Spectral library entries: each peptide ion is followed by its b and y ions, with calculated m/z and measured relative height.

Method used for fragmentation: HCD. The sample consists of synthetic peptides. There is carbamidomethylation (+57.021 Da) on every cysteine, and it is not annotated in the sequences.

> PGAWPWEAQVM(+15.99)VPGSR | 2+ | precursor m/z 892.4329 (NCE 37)
```
MZ: 155.081 | y: 0.44 | assignment: b2
MZ: 175.119 | y: 0.09 | assignment: y1
MZ: 226.119 | y: 1.00 | assignment: b3
MZ: 262.151 | y: 0.01 | assignment: y2
MZ: 412.198 | y: 0.15 | assignment: b4
MZ: 416.225 | y: 0.37 | assignment: y4
MZ: 509.251 | y: 0.04 | assignment: b5
MZ: 515.294 | y: 0.07 | assignment: y5
MZ: 662.329 | y: 0.07 | assignment: y6
MZ: 761.397 | y: 0.03 | assignment: y7
MZ: 889.456 | y: 0.06 | assignment: y8
MZ: 960.493 | y: 0.11 | assignment: y9
MZ: 1089.536 | y: 0.11 | assignment: y10
MZ: 1275.615 | y: 0.07 | assignment: y11
MZ: 1372.668 | y: 0.19 | assignment: y12
```

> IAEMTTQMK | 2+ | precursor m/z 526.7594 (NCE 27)
```
MZ: 147.113 | y: 0.06 | assignment: y1
MZ: 185.128 | y: 0.63 | assignment: b2
MZ: 278.153 | y: 0.06 | assignment: y2
MZ: 304.657 | y: 0.02 | assignment: y5²⁺
MZ: 314.171 | y: 0.19 | assignment: b3
MZ: 370.177 | y: 0.01 | assignment: y6²⁺
MZ: 406.212 | y: 0.05 | assignment: y3
MZ: 434.699 | y: 0.02 | assignment: y7²⁺
MZ: 445.212 | y: 0.01 | assignment: b4
MZ: 470.217 | y: 0.02 | assignment: y8²⁺
MZ: 507.260 | y: 0.13 | assignment: y4
MZ: 546.259 | y: 0.01 | assignment: b5
MZ: 608.307 | y: 0.31 | assignment: y5
MZ: 739.348 | y: 0.41 | assignment: y6
MZ: 868.390 | y: 1.00 | assignment: y7
MZ: 939.427 | y: 0.71 | assignment: y8
```

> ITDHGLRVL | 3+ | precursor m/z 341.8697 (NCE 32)
```
MZ: 132.102 | y: 0.05 | assignment: y1
MZ: 231.170 | y: 0.02 | assignment: y2
MZ: 347.722 | y: 0.64 | assignment: y6²⁺
MZ: 387.271 | y: 0.08 | assignment: y3
MZ: 405.235 | y: 0.11 | assignment: y7²⁺
MZ: 446.754 | y: 0.07 | assignment: b8²⁺
MZ: 455.759 | y: 0.09 | assignment: y8²⁺
MZ: 500.355 | y: 0.12 | assignment: y4
MZ: 524.246 | y: 0.01 | assignment: b5
MZ: 557.377 | y: 1.00 | assignment: y5
MZ: 694.436 | y: 0.19 | assignment: y6
MZ: 809.463 | y: 0.02 | assignment: y7
```

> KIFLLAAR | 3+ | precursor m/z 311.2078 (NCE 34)
```
MZ: 159.100 | y: 0.02 | assignment: y3²⁺
MZ: 175.119 | y: 0.55 | assignment: y1
MZ: 215.642 | y: 0.01 | assignment: y4²⁺
MZ: 242.186 | y: 0.04 | assignment: b2
MZ: 246.156 | y: 0.28 | assignment: y2
MZ: 317.193 | y: 1.00 | assignment: y3
MZ: 389.255 | y: 0.12 | assignment: b3
MZ: 430.277 | y: 0.22 | assignment: y4
MZ: 502.339 | y: 0.11 | assignment: b4
MZ: 543.361 | y: 0.01 | assignment: y5
MZ: 615.423 | y: 0.01 | assignment: b5
```

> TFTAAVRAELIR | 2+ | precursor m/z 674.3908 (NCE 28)
```
MZ: 175.119 | y: 1.00 | assignment: y1
MZ: 249.123 | y: 0.28 | assignment: b2
MZ: 288.203 | y: 0.05 | assignment: y2
MZ: 350.171 | y: 0.14 | assignment: b3
MZ: 401.287 | y: 0.46 | assignment: y3
MZ: 421.208 | y: 0.03 | assignment: b4
MZ: 492.245 | y: 0.07 | assignment: b5
MZ: 499.809 | y: 0.06 | assignment: y9²⁺
MZ: 530.330 | y: 0.05 | assignment: y4
MZ: 530.793 | y: 0.06 | assignment: b10²⁺
MZ: 550.333 | y: 0.05 | assignment: y10²⁺
MZ: 601.367 | y: 0.16 | assignment: y5
MZ: 623.867 | y: 0.08 | assignment: y11²⁺
MZ: 747.415 | y: 0.07 | assignment: b7
MZ: 757.468 | y: 0.03 | assignment: y6
MZ: 818.452 | y: 0.03 | assignment: b8
MZ: 947.495 | y: 0.38 | assignment: b9
MZ: 1060.579 | y: 0.20 | assignment: b10
MZ: 1099.658 | y: 0.03 | assignment: y10
MZ: 1173.663 | y: 0.58 | assignment: b11
```